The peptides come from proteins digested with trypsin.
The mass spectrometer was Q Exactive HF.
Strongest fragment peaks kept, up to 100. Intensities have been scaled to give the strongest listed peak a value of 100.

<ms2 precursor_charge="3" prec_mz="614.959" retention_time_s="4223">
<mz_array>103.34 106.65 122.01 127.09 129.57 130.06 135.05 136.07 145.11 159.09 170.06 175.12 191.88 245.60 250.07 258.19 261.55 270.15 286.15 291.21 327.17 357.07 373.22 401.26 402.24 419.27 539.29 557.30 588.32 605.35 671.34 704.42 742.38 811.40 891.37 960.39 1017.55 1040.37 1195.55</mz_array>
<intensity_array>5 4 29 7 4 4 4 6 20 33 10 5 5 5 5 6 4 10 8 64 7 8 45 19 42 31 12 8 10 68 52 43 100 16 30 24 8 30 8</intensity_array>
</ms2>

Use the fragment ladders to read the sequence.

Precursor neutral mass is 1841.855 Da (m/z 614.959, charge state 3+).

y series | from C-terminus | start H2O + H+ (19.018):
y1 291.21: +272.19 = K(+144.10)
y2 419.27: +128.06 = Q
y3 605.35: +186.08 = W
y4 704.42: +99.07 = V
Last y -> MH+ (whole peptide): 1138.44 = an unassigned stretch

Series: b; read from: N-terminus; start: a proton (1.007):
b1 258.19: +257.18 = L/I with the terminal +144.10
b2 373.22: +115.03 = D
b4 557.30: +184.08 = maybe P + S; order not shown
b5 671.34: +114.04 = N
b6 742.38: +71.04 = A
b7 891.37: +148.99 = C(+45.99)
b8 1040.37: +149.00 = C(+45.99)

From b 1040.37, y 704.42 and the neutral mass: 99.08 = V

That gives [iTRAQ4plex]-LD<184.08>NAC[Methylthio]C[Methylthio]VVWQK[iTRAQ4plex]; these steps do not settle the rest. Leu and Ile weigh the same, so both are written L.

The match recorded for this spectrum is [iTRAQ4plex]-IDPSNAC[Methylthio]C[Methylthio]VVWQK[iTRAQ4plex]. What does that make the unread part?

- PS: calculated 184.085, observed 184.08
Peptide mass: 1841.854 Da (calculated).

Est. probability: 0.99
Ions assigned: 145.11 (whole tag), 159.09 (Imm-W), 258.19 (b1), 291.21 (y1), 373.22 (b2), 401.26 (y2-H2O), 402.24 (y5(2+)), 419.27 (y2), 539.29 (b4-H2O), 557.30 (b4), 588.32 (y3-NH3), 605.35 (y3), 671.34 (b5), 704.42 (y4), 742.38 (b6), 891.37 (b7), 1040.37 (b8)